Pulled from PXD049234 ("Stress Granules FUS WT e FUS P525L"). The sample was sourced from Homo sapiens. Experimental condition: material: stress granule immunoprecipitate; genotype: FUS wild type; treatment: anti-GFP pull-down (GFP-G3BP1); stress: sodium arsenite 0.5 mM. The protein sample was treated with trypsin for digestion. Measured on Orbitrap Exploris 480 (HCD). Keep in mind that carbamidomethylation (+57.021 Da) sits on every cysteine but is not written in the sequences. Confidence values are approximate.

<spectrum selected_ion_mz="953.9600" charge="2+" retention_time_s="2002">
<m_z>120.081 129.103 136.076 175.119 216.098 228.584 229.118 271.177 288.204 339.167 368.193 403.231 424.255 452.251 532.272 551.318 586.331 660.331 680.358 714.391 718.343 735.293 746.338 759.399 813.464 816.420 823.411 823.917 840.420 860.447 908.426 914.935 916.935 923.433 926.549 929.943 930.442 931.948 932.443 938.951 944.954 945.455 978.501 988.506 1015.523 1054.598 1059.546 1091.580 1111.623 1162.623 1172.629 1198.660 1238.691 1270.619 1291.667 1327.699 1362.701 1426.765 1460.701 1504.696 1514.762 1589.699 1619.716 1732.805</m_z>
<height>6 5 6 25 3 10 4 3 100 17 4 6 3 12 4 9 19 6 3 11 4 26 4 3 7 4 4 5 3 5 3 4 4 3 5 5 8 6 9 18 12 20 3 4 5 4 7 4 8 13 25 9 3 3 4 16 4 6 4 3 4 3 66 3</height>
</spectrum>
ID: SSSPAPADIAQTVQEDLR + a sodium ion in place of a proton (+21.982 Da) (site open) [good, 90%]
Taxon: Homo sapiens; Neutral mass: 1905.905 Da
Peak annotations: y1 at 175.12, y2 at 288.20, y3 at 403.23, y4 at 532.27, y5 at 660.33, y6 at 759.40, y7 at 860.45, y8 at 988.51, y9 at 1059.55, y10 at 1172.63, y15^2 at 823.41, b8 at 735.29, b15 at 1504.70, b16 at 1619.72, b17 at 1732.81, y2-NH3 at 271.18, y13-NH3 at 1460.70, precursor-H2O^2 at 944.95, precursor-NH3^2 at 945.46, int DL at 229.12, y15^2 13C at 823.92